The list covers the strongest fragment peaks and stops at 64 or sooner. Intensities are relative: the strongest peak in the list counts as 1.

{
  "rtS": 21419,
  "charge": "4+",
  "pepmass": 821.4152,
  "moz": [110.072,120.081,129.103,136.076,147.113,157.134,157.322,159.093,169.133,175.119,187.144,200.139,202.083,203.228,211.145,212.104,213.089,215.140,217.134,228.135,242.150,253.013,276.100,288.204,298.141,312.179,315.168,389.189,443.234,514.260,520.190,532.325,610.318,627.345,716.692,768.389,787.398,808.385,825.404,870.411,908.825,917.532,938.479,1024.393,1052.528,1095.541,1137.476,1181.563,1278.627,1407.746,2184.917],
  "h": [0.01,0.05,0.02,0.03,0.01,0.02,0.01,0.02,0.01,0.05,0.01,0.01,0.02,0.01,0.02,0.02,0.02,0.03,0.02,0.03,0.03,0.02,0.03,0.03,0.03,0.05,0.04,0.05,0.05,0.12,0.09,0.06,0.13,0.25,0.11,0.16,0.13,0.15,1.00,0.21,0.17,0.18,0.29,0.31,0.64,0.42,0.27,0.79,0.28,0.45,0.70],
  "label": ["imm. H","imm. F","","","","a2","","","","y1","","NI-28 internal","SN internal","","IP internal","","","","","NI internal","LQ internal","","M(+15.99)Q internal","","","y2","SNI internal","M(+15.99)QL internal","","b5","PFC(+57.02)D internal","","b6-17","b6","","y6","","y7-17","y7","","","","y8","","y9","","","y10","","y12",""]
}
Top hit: ALQSNIIPFC(+57.02)DEVM(+15.99)QLLLENLGNENVHR
Estimated confidence: highly likely, 90%
PTMs: carbamidomethylation on C10 and oxidation on M14
Matched intensity: 58%
Cleavages seen: 10 of 27
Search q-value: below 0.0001
Residues whose order the peaks leave open: A1-N5, I7-L16, N23-V26

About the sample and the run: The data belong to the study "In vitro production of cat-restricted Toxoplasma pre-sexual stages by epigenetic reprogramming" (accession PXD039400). Organisms in this study: Homo sapiens and Toxoplasma gondii RH. Recorded for this sample: strain: RH AP2XII-1 mAID / AP2XI-2 mAID; material: infected human foreskin fibroblast cells; genotype: AP2XII-1 and AP2XI-2 conditional double knockdown (auxin-inducible degron); treatment: indole-3-acetic acid (AP2 depletion); time: 48 h; medium: DMEM with 10% fetal bovine serum. Proteolytic enzyme: trypsin. Instrument for these spectra: Q Exactive HF.